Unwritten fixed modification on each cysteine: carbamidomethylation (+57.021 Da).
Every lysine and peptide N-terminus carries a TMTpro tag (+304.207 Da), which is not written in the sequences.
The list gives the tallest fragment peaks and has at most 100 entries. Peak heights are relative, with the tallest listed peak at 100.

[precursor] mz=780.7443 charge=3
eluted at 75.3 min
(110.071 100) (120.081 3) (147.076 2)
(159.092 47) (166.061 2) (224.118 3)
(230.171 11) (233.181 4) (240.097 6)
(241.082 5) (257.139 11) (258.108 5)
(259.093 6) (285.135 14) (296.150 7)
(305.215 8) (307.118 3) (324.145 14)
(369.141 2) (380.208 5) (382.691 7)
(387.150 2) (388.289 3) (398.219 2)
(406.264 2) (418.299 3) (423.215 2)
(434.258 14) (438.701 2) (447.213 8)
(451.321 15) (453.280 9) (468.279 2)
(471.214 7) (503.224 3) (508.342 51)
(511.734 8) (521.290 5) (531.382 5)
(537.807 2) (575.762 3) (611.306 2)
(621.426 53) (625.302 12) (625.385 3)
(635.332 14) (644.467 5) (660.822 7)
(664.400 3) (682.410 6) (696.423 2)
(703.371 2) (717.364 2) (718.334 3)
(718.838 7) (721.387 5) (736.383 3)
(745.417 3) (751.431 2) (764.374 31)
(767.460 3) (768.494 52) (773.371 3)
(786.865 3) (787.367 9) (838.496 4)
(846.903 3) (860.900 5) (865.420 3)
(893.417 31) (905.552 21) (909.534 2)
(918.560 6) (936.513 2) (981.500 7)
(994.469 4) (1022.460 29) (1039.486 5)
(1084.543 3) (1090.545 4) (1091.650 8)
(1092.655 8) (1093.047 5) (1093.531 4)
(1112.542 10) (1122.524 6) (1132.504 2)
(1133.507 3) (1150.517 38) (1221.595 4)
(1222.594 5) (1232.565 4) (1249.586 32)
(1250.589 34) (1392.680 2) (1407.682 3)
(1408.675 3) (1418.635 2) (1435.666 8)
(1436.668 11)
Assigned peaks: 451.321 (y1 +K), 508.342 (y2 +G), 621.426 (y3 +L), 768.494 (y4 +F), 905.552 (y5 +H), 453.280 (y5++), 434.258 (b1 +E), 521.290 (b2 +S), 635.332 (b3 +N), 764.374 (b4 +E), 893.417 (b5 +E), 1022.460 (b6 +E), 1150.517 (b7 +Q), 1249.586 (b8 +V), 1435.666 (b9 +W), 786.865 (b10++ +H), 537.807 (y6-NH3++), 1132.504 (b7-H2O), 1232.565 (b8-NH3), 1418.635 (b9-NH3), 406.264 (a1), 736.383 (a4), 865.420 (a5), 994.469 (a6), 1122.524 (a7), 1221.595 (a8), 240.097 (int. EQ-H2O), 241.082 (int. EE-H2O), 257.139 (int. HF-CO), 258.108 (int. EQ), 259.093 (int. EE), 285.135 (int. HF), 296.150 (int. WH-CO), 324.145 (int. WH), 369.141 (int. EEQ-H2O), 387.150 (int. EEQ), 398.219 (int. HFL), 423.215 (int. VWH), 471.214 (int. WHF), 110.071 (imm(H)), 120.081 (imm(F)), 159.092 (imm(W)), 305.215 (whole tag), 1222.594 (a8 M+1), 1250.589 (b8 M+1), 1436.668 (b9 M+1)
Call: ESNEEEQVWHFLGK
Posterior probability: 99%
Mods: only the fixed ones | Chemical formula: C93[13C]14H160N22[15N]4O32 | Error: +2.9 ppm | Explained intensity: 75% | Protein match: Inorganic pyrophosphatase 2, mitochondrial (PPA2, Q9H2U2) | Position in protein: 321-334 | Measured neutral mass: 2339.211 Da | Order not shown by the fragments: none

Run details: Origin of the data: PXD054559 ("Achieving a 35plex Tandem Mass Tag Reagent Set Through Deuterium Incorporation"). Sample species: Homo sapiens. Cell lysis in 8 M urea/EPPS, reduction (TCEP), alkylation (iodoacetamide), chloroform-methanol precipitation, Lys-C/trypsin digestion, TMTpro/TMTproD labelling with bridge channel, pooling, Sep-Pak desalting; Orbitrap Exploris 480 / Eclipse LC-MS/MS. The digest was prepared with trypsin. Peptides were fragmented with HCD.